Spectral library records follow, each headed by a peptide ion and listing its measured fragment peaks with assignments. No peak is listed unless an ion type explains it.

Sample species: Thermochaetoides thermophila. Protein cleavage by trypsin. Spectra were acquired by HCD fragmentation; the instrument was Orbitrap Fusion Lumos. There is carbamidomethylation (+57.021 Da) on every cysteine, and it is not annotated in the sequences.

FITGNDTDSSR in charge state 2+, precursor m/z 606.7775
233.164,"613" "a2"
261.159,"146" "b2"
349.182,"94" "y3"
388.147,"33" "internal TGND"
464.211,"40" "y4"
476.700,"62" "y9^2"
533.240,"32" "y10^2"
565.257,"128" "y5"
597.776,"37" "prec-H2O^2"
680.282,"88" "y6"
794.325,"83" "y7"
834.321,"65" "y8-NH3"
851.347,"265" "y8"
935.373,"41" "y9-NH3"
952.394,"999" "y9"
Chance of being right: 99%

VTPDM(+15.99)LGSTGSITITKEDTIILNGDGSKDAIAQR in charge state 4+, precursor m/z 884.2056
201.123,"181" "b2"
360.122,"393" "internal PDM(+15.99)"
374.214,"122" "y3"
376.154,"36" "internal DM(+15.99)L"
473.205,"126" "internal PDM(+15.99)L"
473.258,"134" "y9^2"
558.335,"173" "y5"
559.283,"102" "y11^2"
616.304,"102" "y12^2"
672.846,"97" "y13^2"
673.357,"171" "y6"
682.023,"43" "y19^3"
720.384,"52" "y14-H2O^2"
729.389,"110" "y14^2"
753.407,"40" "y21^3"
787.084,"88" "y22^3"
834.175,"577" "y32^4"
834.426,"999" "y32^4 isotope"
836.454,"72" "y16^2"
859.439,"72" "y33^4"
859.688,"201" "y33^4 isotope"
872.795,"74" "y25^3"
893.959,"61" "y17^2"
935.488,"112" "y27^3"
945.510,"169" "y9"
957.438,"53" "b10-H2O"
958.487,"297" "y18^2"
992.191,"110" "y29^3"
1022.533,"163" "y19^2"
1041.203,"56" "y30^3"
1060.531,"67" "y10"
1064.547,"74" "y20-NH3^2"
1073.059,"225" "y20^2"
1079.542,"93" "y31^3"
1111.898,"108" "y32^3"
1117.558,"195" "y11"
1129.591,"84" "y21^2"
1180.124,"196" "y22^2"
1214.574,"79" "y12-NH3"
1231.602,"326" "y12"
1308.693,"45" "y25^2"
1344.688,"288" "y13"
1457.770,"102" "y14"
Chance of being right: 99%

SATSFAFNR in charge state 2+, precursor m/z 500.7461
189.087,"129" "internal TS"
207.112,"77" "internal SF-CO"
219.112,"42" "internal FA"
235.107,"52" "internal SF"
242.113,"119" "b3-H2O"
260.124,"133" "b3"
272.136,"80" "y2-NH3"
289.162,"120" "y2"
329.145,"107" "b4-H2O"
412.706,"185" "y7-H2O^2"
436.230,"379" "y3"
448.223,"161" "y8-H2O^2"
490.238,"45" "y4-NH3"
491.741,"79" "prec-H2O^2"
507.267,"899" "y4"
654.335,"999" "y5"
723.358,"43" "y6-H2O"
741.367,"970" "y6"
825.392,"57" "y7-NH3"
842.415,"826" "y7"
Chance of being right: 99%

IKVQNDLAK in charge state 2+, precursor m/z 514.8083
200.139,"17" "y2-H2O"
218.150,"74" "y2"
225.160,"33" "b2-NH3"
228.133,"22" "internal VQ"
230.077,"11" "internal ND"
242.186,"161" "b2"
323.244,"22" "b3-H2O"
324.228,"11" "b3-NH3"
331.234,"81" "y3"
341.254,"87" "b3"
343.162,"18" "internal NDL"
349.696,"10" "b6^2"
358.135,"15" "internal QND"
446.261,"24" "y4"
449.753,"62" "y8-NH3^2"
457.204,"39" "internal VQND"
458.266,"538" "y8^2"
471.220,"10" "internal QNDL"
506.295,"11" "prec-NH3^2"
560.304,"79" "y5"
670.351,"35" "y6-H2O"
671.336,"67" "y6-NH3"
681.355,"15" "b6-NH3"
688.362,"210" "y6"
698.384,"68" "b6"
769.418,"40" "y7-H2O"
770.410,"15" "y7-NH3"
787.431,"999" "y7"
811.468,"34" "b7"
865.476,"12" "b8-NH3"
882.503,"34" "b8"
898.505,"11" "y8-NH3"
915.526,"84" "y8"
Chance of being right: 99%

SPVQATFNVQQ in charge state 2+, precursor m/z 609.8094
185.091,"141" "b2"
257.124,"979" "y2-H2O"
258.108,"719" "y2-NH3"
275.135,"468" "y2"
325.187,"329" "internal PVQ"
363.167,"112" "internal TFN"
396.225,"189" "internal PVQA"
412.220,"237" "b4"
483.254,"313" "b5"
566.295,"341" "b6-H2O"
584.303,"422" "b6"
601.294,"162" "prec-NH3^2"
713.357,"268" "b7-H2O"
731.373,"284" "b7"
827.401,"281" "b8-H2O"
828.389,"455" "b8-NH3"
845.415,"999" "b8"
926.476,"139" "b9-H2O"
927.458,"157" "b9-NH3"
944.483,"571" "b9"
Chance of being right: 98%